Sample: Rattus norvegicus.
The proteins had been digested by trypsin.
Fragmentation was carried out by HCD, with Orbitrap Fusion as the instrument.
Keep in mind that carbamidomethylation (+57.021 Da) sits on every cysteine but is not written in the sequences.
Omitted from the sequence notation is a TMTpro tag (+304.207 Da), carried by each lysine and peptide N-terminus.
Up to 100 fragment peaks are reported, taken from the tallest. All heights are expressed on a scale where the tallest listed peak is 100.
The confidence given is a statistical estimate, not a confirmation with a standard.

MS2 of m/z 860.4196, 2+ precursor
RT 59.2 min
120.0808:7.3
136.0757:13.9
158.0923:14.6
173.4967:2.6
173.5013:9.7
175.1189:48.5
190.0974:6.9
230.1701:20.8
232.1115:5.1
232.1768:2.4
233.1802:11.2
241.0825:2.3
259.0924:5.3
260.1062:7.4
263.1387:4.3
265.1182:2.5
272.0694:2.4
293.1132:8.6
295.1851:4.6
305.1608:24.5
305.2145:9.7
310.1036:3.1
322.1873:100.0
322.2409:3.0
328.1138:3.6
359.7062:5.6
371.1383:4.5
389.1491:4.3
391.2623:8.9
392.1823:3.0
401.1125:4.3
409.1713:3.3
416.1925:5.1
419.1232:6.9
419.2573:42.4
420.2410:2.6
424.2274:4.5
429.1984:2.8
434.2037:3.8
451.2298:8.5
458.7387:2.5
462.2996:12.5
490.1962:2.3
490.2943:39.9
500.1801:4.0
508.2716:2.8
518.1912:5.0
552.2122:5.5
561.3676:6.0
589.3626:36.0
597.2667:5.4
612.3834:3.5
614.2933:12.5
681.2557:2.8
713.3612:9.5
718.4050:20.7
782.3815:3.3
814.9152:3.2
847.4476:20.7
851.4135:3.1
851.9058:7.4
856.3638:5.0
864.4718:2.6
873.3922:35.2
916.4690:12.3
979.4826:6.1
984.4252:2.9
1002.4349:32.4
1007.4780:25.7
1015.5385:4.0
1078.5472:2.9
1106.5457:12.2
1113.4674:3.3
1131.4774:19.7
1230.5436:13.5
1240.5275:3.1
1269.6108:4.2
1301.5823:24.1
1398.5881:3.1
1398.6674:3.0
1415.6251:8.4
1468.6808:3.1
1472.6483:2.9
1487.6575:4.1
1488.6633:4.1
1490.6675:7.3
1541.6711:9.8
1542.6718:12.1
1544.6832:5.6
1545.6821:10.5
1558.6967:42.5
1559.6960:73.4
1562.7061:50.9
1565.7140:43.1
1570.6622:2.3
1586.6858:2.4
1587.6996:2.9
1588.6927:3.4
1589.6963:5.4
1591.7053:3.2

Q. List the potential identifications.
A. NAVEECVYEFR
Certainty: 99%

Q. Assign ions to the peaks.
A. 120.0808 -> imm(F); 136.0757 -> imm(Y); 158.0923 -> y1-NH3; 175.1189 -> y1; 232.1115 -> internal-CV-CO; 241.0825 -> internal-EE-H2O; 259.0924 -> internal-EE; 260.1062 -> internal-CV; 263.1387 -> internal-VY; 265.1182 -> internal-YE-CO; 293.1132 -> internal-YE; 305.1608 -> y2-NH3; 305.2145 -> whole tag; 322.1873 -> y2; 371.1383 -> internal-ECV-H2O; 389.1491 -> internal-ECV; 391.2623 -> a1; 392.1823 -> internal-VYE; 401.1125 -> internal-EEC-H2O; 419.1232 -> internal-EEC; 419.2573 -> b1; 429.1984 -> internal-AVEE; 434.2037 -> y3-NH3; 451.2298 -> y3; 462.2996 -> a2; 490.2943 -> b2; 518.1912 -> internal-VEEC; 552.2122 -> internal-ECVY; 561.3676 -> a3; 589.3626 -> b3; 597.2667 -> y4-NH3; 614.2933 -> y4; 713.3612 -> y5; 718.4050 -> b4; 847.4476 -> b5; 851.4135 -> prec-H2O 2+; 851.9058 -> prec-NH3 2+; 856.3638 -> y6-NH3; 873.3922 -> y6; 979.4826 -> a6; 984.4252 -> y7-H2O; 1002.4349 -> y7; 1007.4780 -> b6; 1078.5472 -> a7; 1106.5457 -> b7; 1113.4674 -> y8-H2O; 1131.4774 -> y8; 1230.5436 -> y9; 1269.6108 -> b8; 1301.5823 -> y10